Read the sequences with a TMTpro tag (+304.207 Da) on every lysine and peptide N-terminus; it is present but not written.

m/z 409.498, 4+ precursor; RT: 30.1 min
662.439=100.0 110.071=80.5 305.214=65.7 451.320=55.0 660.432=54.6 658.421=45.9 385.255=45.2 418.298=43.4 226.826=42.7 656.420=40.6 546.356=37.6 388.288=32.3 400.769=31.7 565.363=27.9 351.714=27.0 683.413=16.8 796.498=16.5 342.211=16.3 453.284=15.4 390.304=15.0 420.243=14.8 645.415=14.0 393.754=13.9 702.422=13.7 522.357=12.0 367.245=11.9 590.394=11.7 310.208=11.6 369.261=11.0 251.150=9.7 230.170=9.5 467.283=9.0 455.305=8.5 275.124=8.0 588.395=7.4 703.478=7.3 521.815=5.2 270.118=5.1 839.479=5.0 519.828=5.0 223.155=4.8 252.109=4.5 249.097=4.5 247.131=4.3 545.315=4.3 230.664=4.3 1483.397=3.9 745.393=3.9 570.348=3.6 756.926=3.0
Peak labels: imm(H) = 110.071, tag ion = 305.214, y1 = 451.320, b1 = 418.298, b2 = 546.356, y2 = 565.363, y3++ = 351.714, b3 = 683.413, b4 = 796.498, b3++ = 342.211, a1 = 390.304, y4++ = 420.243, y3 = 702.422, b5++ = 467.283, y4 = 839.479, y6++ = 545.315
Proposed peptides:
- IQHLHHNK [99%]
Modifications: only the fixed ones
Calculated monoisotopic mass: 1633.9662 Da
Explained intensity: 43%
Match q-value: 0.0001
From protein: Methyltransferase (Bd0643, Q6MQ42)
Residues: 280-287
Protein's organism: Bdellovibrio bacteriovorus
Precursor neutral mass: 1633.963 Da

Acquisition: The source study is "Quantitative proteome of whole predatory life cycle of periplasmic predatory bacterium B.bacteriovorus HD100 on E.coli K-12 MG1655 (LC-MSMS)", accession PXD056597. The biological source of the sample is Bdellovibrio bacteriovorus HD100. Sample conditions: strain: HD100 and K-12 MG1655; material: cell pellet; genotype: wild type; medium: Ca/HEPES buffer. Digested with trypsin. Recorded on Orbitrap Fusion Lumos.